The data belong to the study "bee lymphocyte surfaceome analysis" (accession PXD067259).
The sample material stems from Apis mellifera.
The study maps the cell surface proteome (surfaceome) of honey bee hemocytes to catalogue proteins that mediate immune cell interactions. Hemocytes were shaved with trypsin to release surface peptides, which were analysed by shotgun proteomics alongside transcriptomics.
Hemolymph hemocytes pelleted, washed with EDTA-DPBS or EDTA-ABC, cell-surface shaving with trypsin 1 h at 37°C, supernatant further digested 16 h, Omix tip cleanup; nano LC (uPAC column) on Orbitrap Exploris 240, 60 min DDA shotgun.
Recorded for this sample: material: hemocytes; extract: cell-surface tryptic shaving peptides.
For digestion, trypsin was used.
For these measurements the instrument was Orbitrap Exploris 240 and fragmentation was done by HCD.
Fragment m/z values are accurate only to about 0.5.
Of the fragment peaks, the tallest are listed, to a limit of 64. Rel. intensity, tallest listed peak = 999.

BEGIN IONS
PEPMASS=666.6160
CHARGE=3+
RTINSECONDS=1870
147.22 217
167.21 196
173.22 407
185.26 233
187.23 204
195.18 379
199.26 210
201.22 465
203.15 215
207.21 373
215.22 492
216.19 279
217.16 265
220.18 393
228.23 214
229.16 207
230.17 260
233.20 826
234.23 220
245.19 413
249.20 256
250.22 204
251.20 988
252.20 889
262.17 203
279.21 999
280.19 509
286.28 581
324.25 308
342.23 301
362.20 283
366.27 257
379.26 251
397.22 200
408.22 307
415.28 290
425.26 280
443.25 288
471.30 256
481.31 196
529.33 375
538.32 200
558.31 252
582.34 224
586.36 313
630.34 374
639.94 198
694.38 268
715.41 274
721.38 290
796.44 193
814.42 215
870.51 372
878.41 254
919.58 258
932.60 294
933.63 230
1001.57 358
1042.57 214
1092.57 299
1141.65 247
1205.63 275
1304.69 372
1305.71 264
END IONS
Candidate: YDEFGHEVDLVHNYM[Oxidation]N
Match confidence: 99%
PTMs: oxidation on M15
Calculated mass: 1996.8261 Da
Precursor error: +0.0 ppm
Backbone bonds with an ion: 8 of 15
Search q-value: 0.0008
Order not fixed by the main ion series: Y1-D2, F4-E7, V8-D9, H12-N13, M15-N16
Ions assigned: y(2) (280.19), y(3) (443.25), y(5) (694.38), y(6) 2+ (397.22), b(2) (279.21), b(3) (408.22), b(7) (878.41), b(9) (1092.57), b(10) (1205.63), b(11) (1304.69), y(3)-H2O (425.26), a(2) (251.20), y(2)-H2O or b(2)-NH3 (262.17), b(12) 2+ or a(6) (721.38), b(11) 13C (1305.71)